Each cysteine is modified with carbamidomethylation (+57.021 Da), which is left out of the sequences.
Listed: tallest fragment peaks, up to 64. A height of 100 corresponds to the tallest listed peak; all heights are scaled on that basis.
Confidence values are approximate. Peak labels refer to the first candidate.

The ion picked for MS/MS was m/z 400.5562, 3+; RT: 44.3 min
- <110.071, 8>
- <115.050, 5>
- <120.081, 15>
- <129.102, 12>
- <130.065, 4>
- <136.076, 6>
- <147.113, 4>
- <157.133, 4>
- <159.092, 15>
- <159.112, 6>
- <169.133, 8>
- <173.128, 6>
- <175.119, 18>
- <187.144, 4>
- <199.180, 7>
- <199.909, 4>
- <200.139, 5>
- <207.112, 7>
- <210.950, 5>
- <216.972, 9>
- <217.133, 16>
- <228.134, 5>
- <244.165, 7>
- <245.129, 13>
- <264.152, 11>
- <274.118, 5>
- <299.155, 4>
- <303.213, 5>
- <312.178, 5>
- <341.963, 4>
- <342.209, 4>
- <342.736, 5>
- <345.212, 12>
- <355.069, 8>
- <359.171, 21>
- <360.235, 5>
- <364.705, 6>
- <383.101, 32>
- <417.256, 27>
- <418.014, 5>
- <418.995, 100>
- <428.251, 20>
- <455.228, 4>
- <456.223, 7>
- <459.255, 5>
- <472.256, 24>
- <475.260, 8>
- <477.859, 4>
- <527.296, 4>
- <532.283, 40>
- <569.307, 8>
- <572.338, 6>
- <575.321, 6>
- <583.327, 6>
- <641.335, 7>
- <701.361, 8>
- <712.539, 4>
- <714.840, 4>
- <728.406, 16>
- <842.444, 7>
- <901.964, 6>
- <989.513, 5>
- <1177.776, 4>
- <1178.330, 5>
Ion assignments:
m/z 175.119: y1
m/z 417.256: y2
m/z 532.283: y3
m/z 728.406: y5
m/z 364.705: y5++
m/z 842.444: y6
m/z 989.513: y7
m/z 472.256: b4
m/z 569.307: b5
m/z 455.228: b4-NH3
m/z 359.171: int PFN
m/z 456.223: int PFNP
m/z 120.081: imm F
Peptide: IPFNPVDK[GG]R
Estimated probability: 0.99
Next best: nothing close
Modifications: a diglycine remnant of ubiquitin on K8
Precursor mass error: +0.8 ppm
Cleavages seen: 7 of 8
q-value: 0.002
Measured neutral mass: 1198.647 Da
Cleavage: one end was not made by the enzyme
Residues whose order the peaks leave open: I1-P2

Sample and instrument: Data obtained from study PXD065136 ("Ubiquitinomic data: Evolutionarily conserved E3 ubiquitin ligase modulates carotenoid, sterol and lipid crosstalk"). Species sampled: Phaffia rhodozyma. Experimental condition: strain: CBS 6938; genotype: wild type; material: cells; time: 12 h culture; extract: K-ε-GG ubiquitin remnant peptide enrichment. Proteins were cut into peptides with trypsin. Data were collected with HCD fragmentation on Q Exactive HF-X.